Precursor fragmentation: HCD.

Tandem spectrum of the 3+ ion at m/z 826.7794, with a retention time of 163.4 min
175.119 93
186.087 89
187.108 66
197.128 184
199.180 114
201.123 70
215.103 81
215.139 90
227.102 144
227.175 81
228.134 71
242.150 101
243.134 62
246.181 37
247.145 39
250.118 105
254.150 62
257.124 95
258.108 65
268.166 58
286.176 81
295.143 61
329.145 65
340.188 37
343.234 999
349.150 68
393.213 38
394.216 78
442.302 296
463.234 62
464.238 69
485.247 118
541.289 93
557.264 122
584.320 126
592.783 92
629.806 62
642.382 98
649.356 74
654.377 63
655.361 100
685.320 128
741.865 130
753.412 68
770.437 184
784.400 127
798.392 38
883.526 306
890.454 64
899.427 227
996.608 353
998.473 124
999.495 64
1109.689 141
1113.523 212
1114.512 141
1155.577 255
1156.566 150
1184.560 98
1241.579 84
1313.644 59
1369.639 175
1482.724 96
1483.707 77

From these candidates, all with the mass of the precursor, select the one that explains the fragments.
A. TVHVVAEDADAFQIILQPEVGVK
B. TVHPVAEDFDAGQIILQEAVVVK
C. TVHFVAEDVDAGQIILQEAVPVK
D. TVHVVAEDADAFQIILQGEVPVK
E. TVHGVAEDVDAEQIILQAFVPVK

C; TVHFVAEDVDAGQIILQEAVPVK.

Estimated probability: 99%
Marked peaks:
186.087,internal GQ
187.108,internal DV-CO
197.128,internal VP
199.180,internal II-CO
201.123,b2+
215.103,internal DV
227.175,internal II
242.150,internal QI
246.181,y2+
247.145,internal FV
257.124,internal AGQ
258.108,internal QE
268.166,internal AVP
329.145,internal QEA
343.234,y3+
442.302,y4+
485.247,b4+
557.264,b10++
584.320,b5+
592.783,b11++
642.382,y6+
655.361,b6+
685.320,b13++
741.865,b14++
753.412,y7-NH3+
770.437,y7+
784.400,b7+
883.526,y8+
899.427,b8+
996.608,y9+
1109.689,y10+
1113.523,b10+
1156.566,a11+
1184.560,b11+
1241.579,b12+
1369.639,b13+
1482.724,b14+